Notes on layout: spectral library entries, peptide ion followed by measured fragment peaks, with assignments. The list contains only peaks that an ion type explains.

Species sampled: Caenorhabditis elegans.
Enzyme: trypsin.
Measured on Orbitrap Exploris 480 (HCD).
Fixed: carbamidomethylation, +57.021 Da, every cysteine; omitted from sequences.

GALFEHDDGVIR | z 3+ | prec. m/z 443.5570
120.0802	100	immonium F
129.0649	41	b2
157.1326	20	internal AL-CO
158.0914	9	y1-NH3
175.1181	52	y1
185.1286	8	internal AL
213.1587	7	internal VI
233.1640	33	internal LF-CO
253.0902	8	internal HD
261.1594	11	internal LF
267.1081	15	internal EH
406.2042	94	y7²⁺
461.7178	35	y8-H2O²⁺
470.7265	24	y8²⁺
544.2604	77	y9²⁺
559.3152	33	y5
600.8028	20	y10²⁺
601.3057	24	y10²⁺ iso1
674.3466	49	y6
811.4042	32	y7
922.4348	10	y8-H2O
940.4410	24	y8
Confidence: firm